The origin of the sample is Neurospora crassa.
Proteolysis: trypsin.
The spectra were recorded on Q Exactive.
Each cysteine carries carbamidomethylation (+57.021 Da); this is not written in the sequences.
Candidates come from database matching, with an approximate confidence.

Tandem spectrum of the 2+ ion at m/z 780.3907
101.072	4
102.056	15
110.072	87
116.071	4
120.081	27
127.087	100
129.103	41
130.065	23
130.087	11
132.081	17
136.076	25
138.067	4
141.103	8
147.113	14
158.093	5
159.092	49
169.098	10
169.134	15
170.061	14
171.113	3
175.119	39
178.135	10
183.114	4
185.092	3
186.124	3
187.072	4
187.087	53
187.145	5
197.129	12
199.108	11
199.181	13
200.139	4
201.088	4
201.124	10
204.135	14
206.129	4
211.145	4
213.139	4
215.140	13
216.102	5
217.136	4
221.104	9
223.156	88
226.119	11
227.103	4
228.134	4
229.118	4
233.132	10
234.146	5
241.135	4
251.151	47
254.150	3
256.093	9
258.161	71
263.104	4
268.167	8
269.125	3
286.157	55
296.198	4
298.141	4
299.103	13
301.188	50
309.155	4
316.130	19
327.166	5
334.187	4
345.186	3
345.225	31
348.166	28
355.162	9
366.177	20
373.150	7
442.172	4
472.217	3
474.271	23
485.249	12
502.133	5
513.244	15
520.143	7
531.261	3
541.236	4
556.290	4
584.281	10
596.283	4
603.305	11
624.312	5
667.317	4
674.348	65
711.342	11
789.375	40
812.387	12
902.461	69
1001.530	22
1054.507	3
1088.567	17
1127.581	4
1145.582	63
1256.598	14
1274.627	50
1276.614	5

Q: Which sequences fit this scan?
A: VWEGSVLDAEEGIR
Est. probability: 99%

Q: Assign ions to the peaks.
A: {"immonium E": 102.056, "y1-17": 158.093, "immonium W": 159.092, "y1": 175.119, "a2": 258.161, "b2": 286.157, "y3": 345.225, "internal WEG": 373.150, "b4": 472.217, "y4": 474.271, "b5-18": 541.236, "y5": 603.305, "y6": 674.348, "y7": 789.375, "y8": 902.461, "y9": 1001.530, "y10": 1088.567, "y11-18": 1127.581, "y11": 1145.582, "y12": 1274.627}